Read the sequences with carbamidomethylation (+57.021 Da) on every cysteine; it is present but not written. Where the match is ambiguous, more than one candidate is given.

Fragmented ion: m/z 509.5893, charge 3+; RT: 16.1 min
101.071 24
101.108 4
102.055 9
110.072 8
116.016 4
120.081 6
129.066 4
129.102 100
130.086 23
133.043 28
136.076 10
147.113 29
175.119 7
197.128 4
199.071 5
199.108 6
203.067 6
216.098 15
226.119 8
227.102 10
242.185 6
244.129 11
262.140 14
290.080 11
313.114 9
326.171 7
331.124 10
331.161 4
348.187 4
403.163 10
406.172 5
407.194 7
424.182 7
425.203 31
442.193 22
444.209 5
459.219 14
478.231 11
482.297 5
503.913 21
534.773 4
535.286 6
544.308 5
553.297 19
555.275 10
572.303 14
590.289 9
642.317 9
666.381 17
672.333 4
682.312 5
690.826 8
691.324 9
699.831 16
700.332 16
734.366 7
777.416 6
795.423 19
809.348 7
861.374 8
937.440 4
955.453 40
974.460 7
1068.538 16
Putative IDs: {"KDSQICELKYDK": 0.99}
PTMs: only the fixed ones
Elemental formula: C65H107N17O23S
Theoretical neutral mass: 1525.7446 Da
Precursor mass error: +0.9 ppm
Share of listed intensity explained: 89%
Bond coverage: 11 of 11
Protein: Mesencephalic astrocyte-derived neurotrophic factor (MANF, P55145)
Protein positions: 112-123
Order taken from the database: none
Assignments: 101.071 is immonium Q; 101.108 is a1; 102.055 is immonium E; 129.102 is y1-H2O; 130.086 is y1-NH3; 133.043 is immonium C(cam); 136.076 is immonium Y; 147.113 is y1; 203.067 is int(DS); 216.098 is int(SQ); 226.119 is b2-H2O; 227.102 is b2-NH3; 242.185 is int(LK); 244.129 is b2; 262.140 is y2; 290.080 is int(CE); 313.114 is int(DSQ-H2O); 331.124 is int(DSQ); 331.161 is b3; 403.163 is int(ICE); 407.194 is y3-H2O; 425.203 is y3; 442.193 is b4-NH3; 444.209 is int(DSQI); 459.219 is b4; 478.231 is y7++; 503.913 is precursor-NH3+++; 534.773 is y8++; 535.286 is y4-H2O; 544.308 is a5; 553.297 is y4; 555.275 is b5-NH3; 572.303 is b5; 590.289 is y9-NH3++; 642.317 is y10++; 666.381 is y5; 682.312 is b11-NH3++; 690.826 is b11++; 691.324 is y11-NH3++; 699.831 is y11++; 700.332 is y11++ isotope; 777.416 is y6-H2O; 795.423 is y6; 861.374 is b7; 937.440 is y7-H2O; 955.453 is y7; 974.460 is b8; 1068.538 is y8

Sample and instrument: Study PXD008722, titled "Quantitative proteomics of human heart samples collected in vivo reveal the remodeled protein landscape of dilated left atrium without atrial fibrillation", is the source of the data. The sample was obtained from Homo sapiens. Conditions of this sample: material: right atrium biopsy; clinical group: mitral valve regurgitation; fraction: 8. Protease for the digest: trypsin. Acquisition: HCD on Q Exactive.